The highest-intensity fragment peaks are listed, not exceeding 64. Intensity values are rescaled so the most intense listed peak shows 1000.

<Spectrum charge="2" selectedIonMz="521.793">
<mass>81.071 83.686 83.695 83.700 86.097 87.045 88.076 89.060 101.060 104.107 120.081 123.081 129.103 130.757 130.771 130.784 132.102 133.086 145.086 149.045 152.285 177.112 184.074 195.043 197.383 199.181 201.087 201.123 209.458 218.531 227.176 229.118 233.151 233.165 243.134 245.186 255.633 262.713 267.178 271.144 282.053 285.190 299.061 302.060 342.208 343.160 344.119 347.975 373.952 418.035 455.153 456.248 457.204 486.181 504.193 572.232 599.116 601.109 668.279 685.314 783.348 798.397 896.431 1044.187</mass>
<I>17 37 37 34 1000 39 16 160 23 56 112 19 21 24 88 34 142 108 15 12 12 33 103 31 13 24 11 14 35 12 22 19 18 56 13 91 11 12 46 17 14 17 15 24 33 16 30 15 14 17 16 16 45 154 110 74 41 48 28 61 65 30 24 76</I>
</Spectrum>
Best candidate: VENNDIIIL
Estimated probability: 99%
Modifications: none
Molecular formula: C46H79N11O16
Calculated monoisotopic mass: 1041.5706 Da
Share of listed intensity explained: 44%
Organism: Homo sapiens
Measured neutral mass: 1041.571 Da
Order not fixed by the main ion series: V1-E2
Peak identities: Imm-L/I (86.097), y1 (132.102), a2 (201.123), y2-H2O (227.176), b2 (229.118), y2 (245.186), b3 (343.160), internal NND (344.119), internal NDII (456.248), b4 (457.204), b5 (572.232), b6 (685.314), b7 (798.397)

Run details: Taxonomy: Homo sapiens. Conditions of this sample: material: leukemic blasts; clinical group: acute myeloid leukemia; extract: MHC class I peptides. A protease was not used on the sample before the peptides were measured. The instrument was Q Exactive HF.